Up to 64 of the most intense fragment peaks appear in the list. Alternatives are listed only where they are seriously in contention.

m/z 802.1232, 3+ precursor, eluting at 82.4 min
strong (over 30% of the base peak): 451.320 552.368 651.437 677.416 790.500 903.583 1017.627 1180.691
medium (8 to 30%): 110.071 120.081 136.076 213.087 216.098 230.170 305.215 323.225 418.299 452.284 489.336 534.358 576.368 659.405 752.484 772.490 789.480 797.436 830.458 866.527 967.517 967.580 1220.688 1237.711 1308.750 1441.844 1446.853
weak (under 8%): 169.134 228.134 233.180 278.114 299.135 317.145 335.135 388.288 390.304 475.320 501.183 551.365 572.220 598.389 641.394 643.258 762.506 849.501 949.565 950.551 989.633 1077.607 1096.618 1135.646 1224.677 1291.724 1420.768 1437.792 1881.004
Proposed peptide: (tmtpro)-IASTLLNYGAETNTVTK(tmtpro) (confidence 0.99)
Error: -1.2 ppm; Matched intensity: 78%; Termini: one end was not made by the enzyme
Ion assignments: 136.08 [imm. Y], 216.10 [int. TN], 228.13 [int. LN], 278.11 [int. NY], 299.14 [int. TNT-H2O], 305.22 [cleaved tag], 317.15 [int. TNT], 335.14 [int. NYG], 390.30 [a1], 418.30 [b1], 451.32 [y1], 489.34 [b2], 534.36 [y2-H2O], 552.37 [y2], 576.37 [b3], 651.44 [y3], 659.41 [b4-H2O], 677.42 [b4], 752.48 [y4], 762.51 [a5], 772.49 [b5-H2O], 790.50 [b5], 849.50 [y5-NH3], 866.53 [y5], 903.58 [b6], 949.57 [y6-H2O], 950.55 [y6-NH3], 967.58 [y6], 989.63 [a7], 1017.63 [b7], 1096.62 [y7], 1180.69 [b8], 1220.69 [b9-NH3], 1224.68 [y9], 1237.71 [b9], 1291.72 [b10-NH3], 1308.75 [b10], 1420.77 [b11-NH3], 1437.79 [b11]

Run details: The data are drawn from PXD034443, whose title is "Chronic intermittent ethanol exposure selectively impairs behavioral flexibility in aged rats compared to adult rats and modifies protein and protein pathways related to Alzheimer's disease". The material is from Rattus norvegicus. The proteins underwent trypsin digestion. The mass spectrometer was Q Exactive HF.